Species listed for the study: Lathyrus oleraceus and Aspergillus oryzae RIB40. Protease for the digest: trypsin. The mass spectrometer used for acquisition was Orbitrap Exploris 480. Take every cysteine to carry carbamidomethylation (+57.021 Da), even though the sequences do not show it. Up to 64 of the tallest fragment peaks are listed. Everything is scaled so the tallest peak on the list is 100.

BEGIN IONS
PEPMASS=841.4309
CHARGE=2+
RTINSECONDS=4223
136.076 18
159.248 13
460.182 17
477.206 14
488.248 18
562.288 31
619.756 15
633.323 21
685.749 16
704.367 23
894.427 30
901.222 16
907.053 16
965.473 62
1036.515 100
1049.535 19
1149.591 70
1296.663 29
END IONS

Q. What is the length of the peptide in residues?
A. The peptide is 16 residues long.

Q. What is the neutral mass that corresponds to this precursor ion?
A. Subtract 1.00728 from the m/z and multiply the result by 2: 1680.847 Da.

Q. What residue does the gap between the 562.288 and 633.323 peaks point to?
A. Here the gap is 71.035, a match for alanine (A) with its residue mass of 71.037.

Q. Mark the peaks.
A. y5 at 562.29 | y6 +A at 633.32 | y7 +A at 704.37 | y8 +W[Trp->Kynurenin] at 894.43 | y9 +A at 965.47 | y10 +A at 1036.52 | y11 +L at 1149.59 | y12 +F at 1296.66 | b10 at 1049.54

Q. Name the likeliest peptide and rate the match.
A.
1. IGTNFLAAW[Trp->Kynurenin]AATGQEK, 0.90

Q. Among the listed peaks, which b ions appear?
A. b10.

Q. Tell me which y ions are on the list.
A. y5, y6, y7, y8, y9, y10, y11 and y12.

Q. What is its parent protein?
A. DNA, SC001 (AO090001000063, Q2UP92, Aspergillus oryzae), residues 96 to 111.

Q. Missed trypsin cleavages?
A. The peptide contains none.